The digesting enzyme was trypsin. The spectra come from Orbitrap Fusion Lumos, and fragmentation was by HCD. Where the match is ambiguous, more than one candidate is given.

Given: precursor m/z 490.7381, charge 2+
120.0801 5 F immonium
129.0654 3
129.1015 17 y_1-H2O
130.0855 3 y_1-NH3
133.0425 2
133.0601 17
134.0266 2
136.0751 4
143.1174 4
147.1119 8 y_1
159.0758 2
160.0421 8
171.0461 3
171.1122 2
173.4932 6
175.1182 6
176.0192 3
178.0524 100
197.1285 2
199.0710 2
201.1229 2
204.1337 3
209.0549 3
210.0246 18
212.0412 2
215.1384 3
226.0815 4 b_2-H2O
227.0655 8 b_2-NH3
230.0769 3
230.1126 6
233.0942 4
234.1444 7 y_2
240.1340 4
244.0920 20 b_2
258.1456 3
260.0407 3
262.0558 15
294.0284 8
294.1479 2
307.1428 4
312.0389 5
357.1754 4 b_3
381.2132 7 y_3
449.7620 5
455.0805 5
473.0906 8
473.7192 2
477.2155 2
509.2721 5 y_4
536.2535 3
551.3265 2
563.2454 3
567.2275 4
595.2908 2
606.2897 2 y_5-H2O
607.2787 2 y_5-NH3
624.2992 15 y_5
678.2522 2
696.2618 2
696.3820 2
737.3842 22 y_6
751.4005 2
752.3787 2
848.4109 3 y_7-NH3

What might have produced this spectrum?
DQIDQFSK, 0.99

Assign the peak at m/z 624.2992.
The peak at m/z 624.2992 belongs to y_5, i.e. the last 5 residues (DQFSK), charge 1+.

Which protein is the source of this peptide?
Ras-related protein Rab (Rab29, E9QLQ7), residues 137 to 144.